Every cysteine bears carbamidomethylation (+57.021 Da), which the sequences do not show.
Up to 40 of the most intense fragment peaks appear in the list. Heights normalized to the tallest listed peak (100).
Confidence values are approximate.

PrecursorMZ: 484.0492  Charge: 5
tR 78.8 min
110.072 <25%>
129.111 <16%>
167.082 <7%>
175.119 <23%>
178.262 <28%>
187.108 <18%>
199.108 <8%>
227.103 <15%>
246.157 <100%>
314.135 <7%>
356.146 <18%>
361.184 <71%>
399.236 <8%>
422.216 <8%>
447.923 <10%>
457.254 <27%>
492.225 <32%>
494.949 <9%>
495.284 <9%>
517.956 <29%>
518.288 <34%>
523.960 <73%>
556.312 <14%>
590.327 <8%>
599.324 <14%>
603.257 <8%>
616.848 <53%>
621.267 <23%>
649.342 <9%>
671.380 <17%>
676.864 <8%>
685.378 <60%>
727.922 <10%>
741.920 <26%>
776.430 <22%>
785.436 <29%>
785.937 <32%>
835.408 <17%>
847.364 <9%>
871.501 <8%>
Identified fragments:
175.119	y1
246.157	y2
361.184	y3
492.225	y4
621.267	y5
847.364	y7
616.848	b11(2+)
685.378	b12(2+)
457.254	b12(3+)
741.920	b13(2+)
494.949	b13(3+)
785.436	b14(2+)
523.960	b14(3+)
556.312	b15(3+)
599.324	b16(3+)
603.257	y5-18
676.864	b12-17(2+)
776.430	b14-18(2+)
199.108	int(PE-28)
227.103	int(PE)
314.135	int(SPE)
356.146	int(PEE)
110.072	imm. H
495.284	b13(3+) isotope
785.937	b14(2+) isotope
Peptide call: ANDRPRPVVLNHLSPEEMDAR (very high)
PTMs: none | Chemical formula: C101H166N34O33S | Monoisotopic mass: 2415.2077 Da | Mass error: +0.8 ppm | Explained intensity: 76% | Cleavages seen: 10 of 20 | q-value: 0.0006 | From protein: Translation initiation factor IF-2 (infB, Q2KDZ5) | Organism: Rhizobium etli | Neutral mass: 2415.210 Da

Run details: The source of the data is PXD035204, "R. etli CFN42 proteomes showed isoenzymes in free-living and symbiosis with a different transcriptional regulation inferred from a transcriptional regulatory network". The biological material was derived from Rhizobium etli CFN 42. Sample conditions: strain: CFN42; material: free-living cells; setting: free-living culture; time: 6 h growth; medium: minimal medium with ammonium chloride and succinate. Proteins were subjected to digestion with trypsin. How were the spectra acquired? On LTQ, using HCD.